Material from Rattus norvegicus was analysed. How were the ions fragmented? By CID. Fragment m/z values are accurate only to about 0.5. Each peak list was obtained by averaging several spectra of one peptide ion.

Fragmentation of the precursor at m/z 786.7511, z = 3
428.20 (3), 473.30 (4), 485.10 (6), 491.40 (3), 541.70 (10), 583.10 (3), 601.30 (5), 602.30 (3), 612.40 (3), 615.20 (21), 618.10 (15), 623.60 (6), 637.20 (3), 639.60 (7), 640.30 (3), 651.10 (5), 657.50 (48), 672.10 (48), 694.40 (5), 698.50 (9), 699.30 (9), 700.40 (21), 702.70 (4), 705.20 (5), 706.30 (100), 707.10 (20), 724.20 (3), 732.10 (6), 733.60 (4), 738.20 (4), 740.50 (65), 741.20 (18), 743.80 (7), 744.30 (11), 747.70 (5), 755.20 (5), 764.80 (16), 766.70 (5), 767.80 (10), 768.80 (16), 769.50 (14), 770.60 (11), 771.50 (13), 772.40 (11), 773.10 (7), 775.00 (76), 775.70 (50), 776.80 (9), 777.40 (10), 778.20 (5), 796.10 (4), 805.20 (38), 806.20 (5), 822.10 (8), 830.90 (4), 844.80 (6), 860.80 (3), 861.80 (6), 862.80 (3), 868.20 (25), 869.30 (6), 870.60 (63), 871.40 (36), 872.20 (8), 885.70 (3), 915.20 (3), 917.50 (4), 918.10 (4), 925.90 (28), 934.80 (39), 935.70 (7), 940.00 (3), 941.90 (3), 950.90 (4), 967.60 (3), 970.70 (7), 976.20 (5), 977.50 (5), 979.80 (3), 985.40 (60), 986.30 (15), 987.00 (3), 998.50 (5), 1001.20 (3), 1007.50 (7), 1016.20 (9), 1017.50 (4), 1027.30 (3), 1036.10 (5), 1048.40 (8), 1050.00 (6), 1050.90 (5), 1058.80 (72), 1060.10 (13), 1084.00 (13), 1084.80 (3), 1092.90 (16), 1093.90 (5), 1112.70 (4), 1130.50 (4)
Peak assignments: b4 491.40 | y9(2+) 541.70 | y10(2+) 615.20 | y11(2+) 672.10 | y6 698.50 | y17(3+) 706.30 | y12(2+) 740.50 | y13(2+) 805.20 | y14(2+) 870.60 | y15(2+) 934.80 | y16(2+) 985.40 | y17(2+) 1058.80 | b18(2+) 1092.90 | b9 1130.50
First choice: EIFTQMEHNFLNRPVTLLR 0.99
Molecular formula: C106H168N30O29S; Theoretical neutral mass: 2357.2314 Da; Intensity explained: 40%; Bonds covered: 11 of 18; Organism: Rattus norvegicus; Residues whose order the peaks leave open: E1-I2, L11-R13, P14-L18